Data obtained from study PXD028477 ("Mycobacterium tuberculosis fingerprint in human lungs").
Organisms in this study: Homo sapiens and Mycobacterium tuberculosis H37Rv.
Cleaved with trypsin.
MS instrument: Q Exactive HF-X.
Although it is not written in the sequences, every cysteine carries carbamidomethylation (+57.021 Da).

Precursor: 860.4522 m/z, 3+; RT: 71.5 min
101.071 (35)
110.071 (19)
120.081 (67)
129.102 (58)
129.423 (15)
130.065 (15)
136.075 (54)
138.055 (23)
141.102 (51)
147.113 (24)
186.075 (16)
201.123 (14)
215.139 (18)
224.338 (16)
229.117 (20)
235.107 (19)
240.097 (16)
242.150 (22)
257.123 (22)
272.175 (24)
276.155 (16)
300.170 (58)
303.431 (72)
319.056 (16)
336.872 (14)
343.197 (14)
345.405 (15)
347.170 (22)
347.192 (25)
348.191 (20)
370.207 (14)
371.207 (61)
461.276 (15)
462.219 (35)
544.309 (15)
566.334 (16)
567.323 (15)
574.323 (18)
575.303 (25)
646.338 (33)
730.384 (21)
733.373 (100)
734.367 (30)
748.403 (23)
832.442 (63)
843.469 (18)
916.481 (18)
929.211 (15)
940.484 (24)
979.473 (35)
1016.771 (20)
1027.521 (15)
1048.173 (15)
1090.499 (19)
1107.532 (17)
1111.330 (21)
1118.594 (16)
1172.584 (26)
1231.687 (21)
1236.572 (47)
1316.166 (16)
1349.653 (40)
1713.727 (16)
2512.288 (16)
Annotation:
- y1, 147.113
- y2, 276.155
- y3, 347.192
- y4, 462.219
- y5, 575.303
- y6, 646.338
- y7, 733.373
- y8, 832.442
- y9, 979.473
- y10, 1107.532
- y11, 1236.572
- y12, 1349.653
- y16^2, 916.481
- b2, 300.170
- b3, 371.207
- b6, 748.403
- y1-18, 129.102
- y10-17, 1090.499
- y11-64, 1172.584
- b6-18, 730.384
- b7-18, 843.469
- a2, 272.175
- int. LD-28, 201.123
- int. LT, 215.139
- int. LD, 229.117
- int. AY, 235.107
- int. IQ, 242.150
- int. QQ, 257.123
- int. TIQ, 343.197
- int. AYL, 348.191
- int. IQQ, 370.207
- Imm-Q, 101.071
- Imm-Y, 136.075
Assignment: LWAYLTIQQLLEQM[+15.9949]VSALDAEK
Certainty: very high, 99%
Molecular formula: C117H187N27O36S
Calculated monoisotopic mass: 2578.3353 Da
Precursor error: -0.2 ppm
Backbone bonds with an ion: 15 of 21
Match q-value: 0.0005
Measured neutral mass: 2578.335 Da